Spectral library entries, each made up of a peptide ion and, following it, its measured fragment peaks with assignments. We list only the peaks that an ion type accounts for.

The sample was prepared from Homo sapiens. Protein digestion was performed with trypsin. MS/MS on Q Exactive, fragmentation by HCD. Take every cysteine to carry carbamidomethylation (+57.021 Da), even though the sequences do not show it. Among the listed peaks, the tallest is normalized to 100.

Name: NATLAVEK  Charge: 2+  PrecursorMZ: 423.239
1) m=72.082;h=32 [imm(V)]
2) m=74.061;h=9 [imm(T)]
3) m=84.045;h=13 [imm(E-H2O)]
4) m=84.081;h=100 [imm(K-NH3)]
5) m=86.097;h=27 [imm(L/I)]
6) m=87.056;h=12 [a1]
7) m=101.108;h=4 [imm(K)]
8) m=102.055;h=5 [imm(E)]
9) m=129.102;h=59 [y1-H2O]
10) m=130.086;h=17 [y1-NH3]
11) m=147.112;h=22 [y1]
12) m=158.092;h=26 [a2]
13) m=186.087;h=6 [b2]
14) m=258.144;h=22 [y2-H2O]
15) m=268.166;h=4 [ATL-H2O internal]
16) m=276.154;h=11 [y2]
17) m=286.175;h=10 [ATL internal]
18) m=375.224;h=8 [y3]
19) m=446.260;h=13 [y4]
20) m=559.346;h=6 [y5]
21) m=660.396;h=4 [y6]
ID confidence: secure, 99%